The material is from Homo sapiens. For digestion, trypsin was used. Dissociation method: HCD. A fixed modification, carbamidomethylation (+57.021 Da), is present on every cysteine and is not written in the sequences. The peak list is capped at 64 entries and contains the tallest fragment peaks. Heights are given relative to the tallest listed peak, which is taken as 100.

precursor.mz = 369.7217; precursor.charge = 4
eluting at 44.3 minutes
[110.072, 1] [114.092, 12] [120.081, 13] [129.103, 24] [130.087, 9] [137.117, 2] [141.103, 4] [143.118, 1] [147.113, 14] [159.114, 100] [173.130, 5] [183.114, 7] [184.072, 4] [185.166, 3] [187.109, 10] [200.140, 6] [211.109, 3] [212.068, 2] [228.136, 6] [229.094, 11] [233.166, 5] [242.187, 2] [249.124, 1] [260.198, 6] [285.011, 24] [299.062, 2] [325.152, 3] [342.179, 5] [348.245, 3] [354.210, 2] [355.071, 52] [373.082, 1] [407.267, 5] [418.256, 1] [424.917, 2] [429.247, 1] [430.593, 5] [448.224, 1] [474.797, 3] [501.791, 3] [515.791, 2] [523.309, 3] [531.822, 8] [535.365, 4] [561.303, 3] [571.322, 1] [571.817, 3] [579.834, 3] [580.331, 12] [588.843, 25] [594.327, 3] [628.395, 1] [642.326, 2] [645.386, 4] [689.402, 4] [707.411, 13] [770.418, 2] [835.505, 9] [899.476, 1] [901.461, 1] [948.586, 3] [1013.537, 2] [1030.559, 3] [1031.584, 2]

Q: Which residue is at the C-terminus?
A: K, that is, lysine.

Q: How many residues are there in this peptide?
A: Peptide length = 13 residues.

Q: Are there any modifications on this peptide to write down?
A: No.

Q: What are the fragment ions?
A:
- 147.113: y1
- 260.198: y2
- 407.267: y3
- 535.365: y4
- 707.411: y6
- 354.210: y6++
- 835.505: y7
- 418.256: y7++
- 948.586: y8
- 474.797: y8++
- 531.822: y9++
- 588.843: y10++
- 645.386: y11++
- 430.593: y11+++
- 187.109: b2
- 129.103: y1-H2O
- 130.087: y1-NH3
- 242.187: y2-H2O
- 689.402: y6-H2O
- 523.309: y9-NH3++
- 579.834: y10-H2O++
- 580.331: y10-NH3++
- 159.114: a2
- 200.140: LN-CO internal
- 228.136: LN internal
- 229.094: NN internal
- 342.179: LNN internal
- 429.247: KGDK internal
- 448.224: GDKF internal
- 120.081: immonium F

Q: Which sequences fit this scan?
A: {"SVLNNLKGDKFIK": "99%"}